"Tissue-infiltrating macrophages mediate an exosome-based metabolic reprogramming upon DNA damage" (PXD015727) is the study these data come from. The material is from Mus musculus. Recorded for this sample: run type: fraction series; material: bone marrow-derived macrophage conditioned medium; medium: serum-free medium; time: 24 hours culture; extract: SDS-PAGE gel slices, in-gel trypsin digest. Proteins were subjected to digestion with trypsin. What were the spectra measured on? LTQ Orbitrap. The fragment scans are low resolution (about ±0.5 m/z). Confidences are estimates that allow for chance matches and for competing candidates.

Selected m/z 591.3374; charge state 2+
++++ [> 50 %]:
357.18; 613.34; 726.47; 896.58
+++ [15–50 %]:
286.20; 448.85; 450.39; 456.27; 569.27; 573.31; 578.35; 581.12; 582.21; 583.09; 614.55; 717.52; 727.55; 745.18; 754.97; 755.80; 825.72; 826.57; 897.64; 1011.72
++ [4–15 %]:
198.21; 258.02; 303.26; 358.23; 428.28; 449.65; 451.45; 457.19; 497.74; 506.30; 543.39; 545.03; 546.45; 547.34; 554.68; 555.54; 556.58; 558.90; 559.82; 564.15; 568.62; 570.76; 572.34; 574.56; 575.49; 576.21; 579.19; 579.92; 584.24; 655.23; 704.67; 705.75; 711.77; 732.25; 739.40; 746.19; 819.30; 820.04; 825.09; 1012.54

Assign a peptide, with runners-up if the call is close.
[+57.0215]-IDAVLYFKR, 0.90

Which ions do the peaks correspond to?
286.20 b2, 303.26 y2, 357.18 b3, 358.23 b3 iso1, 428.28 a4, 448.85 y7^2, 450.39 y3, 451.45 y3 iso1, 456.27 b4, 457.19 b4 iso1, 506.30 y8^2, 569.27 b5, 582.21 p-H2O^2, 613.34 y4, 726.47 y5, 727.55 y5 iso1, 825.72 y6, 826.57 y6 iso1, 896.58 y7, 897.64 y7 iso1, 1011.72 y8, 1012.54 y8 iso1

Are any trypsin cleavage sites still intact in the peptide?
1; cleavage was missed after K8.